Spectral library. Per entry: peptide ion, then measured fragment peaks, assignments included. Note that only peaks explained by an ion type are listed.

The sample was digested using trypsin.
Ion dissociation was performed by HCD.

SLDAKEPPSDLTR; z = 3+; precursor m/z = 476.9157
102.055 4 imm(E)
158.092 4 y(1)-NH3
173.129 100 a(2)
175.119 32 y(1)
183.113 7 b(2)-H2O
201.124 21 b(2)
258.145 4 b(5)(2+)
259.140 5 y(2)-NH3
276.167 14 y(2)
315.167 7 int(DAK)
316.150 5 b(3)
329.183 6 int(AKE)
344.684 4 y(6)(2+)
389.250 18 y(3)
393.211 19 y(7)(2+)
444.208 17 int(DAKE)
504.278 27 y(4)
591.309 16 y(5)
644.326 7 b(6)
688.362 20 y(6)
741.377 4 b(7)
785.415 72 y(7)
896.446 6 y(8)-H2O
914.457 11 y(8)
Reliability: near certain, 99%

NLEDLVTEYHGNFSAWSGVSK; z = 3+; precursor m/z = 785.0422
102.055 16 imm(E)
110.072 41 imm(H)
120.081 81 imm(F)
129.102 52 y(1)-H2O
130.086 8 y(1)-NH3
136.076 46 imm(Y)
147.113 40 y(1)
159.091 11 imm(W)
200.139 100 a(2)
211.108 8 b(2)-NH3
228.135 38 b(2)
234.145 29 y(2)
330.165 8 int(VTE)
357.177 9 b(3)
390.234 7 y(4)
477.268 19 y(5)
663.350 7 y(6)
734.381 7 y(7)
821.418 7 y(8)
835.382 19 y(15)(2+)
884.916 11 y(16)(2+)
941.462 8 y(17)(2+)
998.969 9 y(18)(2+)
1139.557 53 y(11)
1276.614 8 y(12)
1439.662 9 y(13)
Reliability: near certain, 99%

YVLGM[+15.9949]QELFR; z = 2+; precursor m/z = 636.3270
120.081 21 imm(F)
136.076 81 imm(Y)
158.093 4 y(1)-NH3
175.119 21 y(1)
235.144 100 a(2)
263.139 33 b(2)
305.161 2 y(2)-NH3
318.149 3 int(LGM[+15.9949])
322.188 9 y(2)
435.272 13 y(3)
505.260 2 y(8)(2+)
564.314 9 y(4)
675.348 4 y(5)-NH3
692.372 15 y(5)
775.411 7 y(6)-CH4SO
832.431 46 y(7)-CH4SO
839.411 4 y(6)
896.430 26 y(7)
945.516 59 y(8)-CH4SO
1009.514 25 y(8)
Reliability: near certain, 99%

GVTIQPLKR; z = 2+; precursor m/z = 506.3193
101.072 7 imm(Q)
112.087 3 imm(R-NH3)
129.103 100 a(2)
157.098 18 b(2)
158.093 6 y(1)-NH3
175.119 53 y(1)
240.135 26 b(3)-H2O
258.145 34 b(3)
343.198 6 int(TIQ)
353.220 9 b(4)-H2O
428.276 5 y(7)(2+)
496.326 7 y(4)-NH3
513.352 92 y(4)
624.384 15 y(5)-NH3
641.411 65 y(5)
754.494 27 y(6)
838.516 6 y(7)-NH3
855.542 41 y(7)
Reliability: near certain, 99%

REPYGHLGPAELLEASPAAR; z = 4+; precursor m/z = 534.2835
102.055 6 imm(E)
110.072 3 imm(H)
141.102 4 int(PA-CO)
155.082 5 int(GP)
158.093 1 y(1)-NH3
169.097 6 int(PA)
175.119 13 y(1)
201.087 1 int(AE)
207.627 16 y(4)(2+)
215.139 4 int(EL-CO)
226.119 6 int(GPA)
229.129 1 y(2)-NH3
240.134 4 int(PAA)
243.133 7 int(EL)
246.156 5 y(2)
251.142 6 y(5)(2+)
286.150 5 b(2)
298.140 10 int(PAE)
300.167 1 y(3)-NH3
317.193 9 y(3)
327.166 3 int(ASPA)
355.161 6 int(GPAE)
370.677 12 b(6)(2+)
397.218 10 y(4)-NH3
411.223 4 int(PAEL)
414.246 44 y(4)
427.220 6 b(7)(2+)
455.731 18 b(8)(2+)
483.269 1 y(5)-H2O
501.278 31 y(5)
504.256 5 b(9)(2+)
530.771 1 b(10)-H2O(2+)
539.775 32 b(10)(2+)
546.266 1 b(4)
554.304 5 y(6)-H2O
572.315 42 y(6)
595.291 1 b(11)-H2O(2+)
603.288 8 b(5)
604.296 100 b(11)(2+)
651.835 2 b(12)-H2O(2+)
660.838 48 b(12)(2+)
683.346 14 y(7)-H2O
701.358 40 y(7)
712.352 2 a(6)
717.378 8 b(13)(2+)
740.346 19 b(6)
781.903 7 b(14)(2+)
814.443 8 y(8)
825.437 8 a(7)
853.430 18 b(7)
882.458 2 a(8)
910.452 15 b(8)
1207.582 4 b(11)
Reliability: near certain, 99%